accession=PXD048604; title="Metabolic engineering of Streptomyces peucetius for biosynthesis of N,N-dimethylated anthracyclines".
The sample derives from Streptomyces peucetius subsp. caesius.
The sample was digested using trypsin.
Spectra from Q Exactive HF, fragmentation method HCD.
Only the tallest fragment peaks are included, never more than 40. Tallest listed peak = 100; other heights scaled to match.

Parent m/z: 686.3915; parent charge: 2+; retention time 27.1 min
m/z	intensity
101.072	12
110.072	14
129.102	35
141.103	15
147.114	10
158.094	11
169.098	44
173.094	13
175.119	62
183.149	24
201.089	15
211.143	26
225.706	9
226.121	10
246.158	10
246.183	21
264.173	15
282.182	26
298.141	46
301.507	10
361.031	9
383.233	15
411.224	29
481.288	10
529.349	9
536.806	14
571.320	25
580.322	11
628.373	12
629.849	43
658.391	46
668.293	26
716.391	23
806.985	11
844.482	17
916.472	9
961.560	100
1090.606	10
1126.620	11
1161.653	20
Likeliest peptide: LPAEPHRPLDKV
Match probability: 0.90
Calculated monoisotopic mass: 1370.7670 Da; Precursor mass error: +1.0 ppm; Bonds covered: 5 of 11; Order not fixed by the main ion series: P5-D10, K11-V12
Peak identities: 246.183 y2 +KV, 961.560 y8, 481.288 y8++, 1090.606 y9 +E, 1161.653 y10 +A, 629.849 y11++ +P, 211.143 b2 +LP, 282.182 b3 +A, 411.224 b4 +E, 1126.620 b10, 536.806 y9-H2O++, 264.173 b3-H2O, 183.149 a2, 383.233 a4, 141.103 internal-PA-CO, 169.098 internal-PA, 173.094 internal-AE-CO, 201.089 internal-AE, 298.141 internal-PAE, 716.391 internal-PHRPLD, 110.072 imm. H